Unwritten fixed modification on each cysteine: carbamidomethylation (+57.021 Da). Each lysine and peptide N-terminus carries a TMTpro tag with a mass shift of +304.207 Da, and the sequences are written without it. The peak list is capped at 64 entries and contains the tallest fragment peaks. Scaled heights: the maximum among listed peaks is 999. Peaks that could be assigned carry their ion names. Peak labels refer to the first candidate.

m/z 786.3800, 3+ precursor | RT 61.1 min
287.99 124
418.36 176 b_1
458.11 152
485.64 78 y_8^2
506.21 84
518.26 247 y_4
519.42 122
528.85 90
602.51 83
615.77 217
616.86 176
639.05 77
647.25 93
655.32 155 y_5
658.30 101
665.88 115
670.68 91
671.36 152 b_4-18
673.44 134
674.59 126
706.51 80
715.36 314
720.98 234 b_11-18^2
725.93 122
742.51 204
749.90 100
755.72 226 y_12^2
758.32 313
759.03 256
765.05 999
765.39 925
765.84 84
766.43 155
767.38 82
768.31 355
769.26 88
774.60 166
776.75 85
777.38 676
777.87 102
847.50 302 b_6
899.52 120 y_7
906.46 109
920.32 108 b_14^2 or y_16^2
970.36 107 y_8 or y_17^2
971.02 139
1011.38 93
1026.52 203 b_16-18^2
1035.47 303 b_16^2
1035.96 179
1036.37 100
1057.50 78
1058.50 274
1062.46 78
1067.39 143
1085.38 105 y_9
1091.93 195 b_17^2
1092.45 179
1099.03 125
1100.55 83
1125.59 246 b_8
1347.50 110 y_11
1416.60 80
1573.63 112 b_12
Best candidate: ITIGSAYDM[Oxidation]DADEHTEIR (near certain)
PTMs: oxidation on M9; Mass error: +0.2 ppm; Bonds covered: 12 of 17; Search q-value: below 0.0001; Neutral mass: 2356.118 Da; Order not fixed by the main ion series: T2-A6, T15-E16

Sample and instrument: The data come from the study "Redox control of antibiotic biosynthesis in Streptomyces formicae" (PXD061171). The material is from Streptomyces formicae. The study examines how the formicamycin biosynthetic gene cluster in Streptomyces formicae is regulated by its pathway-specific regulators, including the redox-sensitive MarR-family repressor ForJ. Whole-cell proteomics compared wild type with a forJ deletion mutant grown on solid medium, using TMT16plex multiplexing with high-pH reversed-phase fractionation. Recorded for this sample: material: whole-cell biomass; medium: SFM agar; time: 5 days growth. Proteolysis was carried out with trypsin. Spectra were acquired by CID fragmentation; the instrument was Orbitrap Eclipse. Low-resolution MS/MS; allow 0.5 m/z on fragment masses.